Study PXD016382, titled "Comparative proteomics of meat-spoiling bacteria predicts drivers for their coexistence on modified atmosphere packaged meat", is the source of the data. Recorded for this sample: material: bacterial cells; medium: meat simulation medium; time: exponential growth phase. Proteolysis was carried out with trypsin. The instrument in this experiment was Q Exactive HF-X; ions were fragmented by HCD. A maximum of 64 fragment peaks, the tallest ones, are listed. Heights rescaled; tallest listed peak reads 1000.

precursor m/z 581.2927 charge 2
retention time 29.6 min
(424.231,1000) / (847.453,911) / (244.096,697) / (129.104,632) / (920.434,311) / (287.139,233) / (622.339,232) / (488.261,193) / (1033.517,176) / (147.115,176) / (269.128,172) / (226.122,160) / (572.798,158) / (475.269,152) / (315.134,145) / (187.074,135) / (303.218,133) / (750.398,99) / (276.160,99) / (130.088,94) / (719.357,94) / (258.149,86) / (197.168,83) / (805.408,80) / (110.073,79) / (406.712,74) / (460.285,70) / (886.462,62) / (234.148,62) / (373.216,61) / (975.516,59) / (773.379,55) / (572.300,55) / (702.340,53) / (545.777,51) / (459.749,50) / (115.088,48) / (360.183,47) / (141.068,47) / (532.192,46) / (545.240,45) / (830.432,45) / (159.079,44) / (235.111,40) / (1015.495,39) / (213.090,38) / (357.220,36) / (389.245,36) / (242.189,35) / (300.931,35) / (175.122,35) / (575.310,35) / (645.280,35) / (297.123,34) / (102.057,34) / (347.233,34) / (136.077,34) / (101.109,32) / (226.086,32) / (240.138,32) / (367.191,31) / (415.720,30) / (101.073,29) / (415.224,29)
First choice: ADGAPQFGDRK
Estimated probability: 99%
Not ruled out: none
Formula: C49H76N16O17
Theoretical neutral mass: 1160.5574 Da
Precursor mass error: +11.5 ppm
Bonds covered: 9 of 10
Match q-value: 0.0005
Protein: Delta-aminolevulinic acid dehydratase (hemB, A0A291KIZ4)
Observed mass: 1160.571 Da
Specificity: one end was not made by the enzyme
Order not fixed by the main ion series: G8-D9
Marked peaks:
- y7^2, 424.231
- y7, 847.453
- b3, 244.096
- y1-18, 129.104
- a4, 287.139
- y5, 622.339
- y9^2, 488.261
- y1, 147.115
- internal-PQ, 226.122
- y4, 475.269
- b4, 315.134
- b2, 187.074
- y2, 303.218
- y6, 750.398
- y1-17, 130.088
- y9, 975.516
- y10^2, 545.777
- y8^2, 459.749
- internal-PQFGD, 545.240
- y7-17, 830.432
- a2, 159.079
- b4-18, 297.123
- immonium K, 101.109
- b3-18, 226.086
- y6-17^2, 367.191
- y7-17^2, 415.720
- immonium Q, 101.073
- y7-18^2, 415.224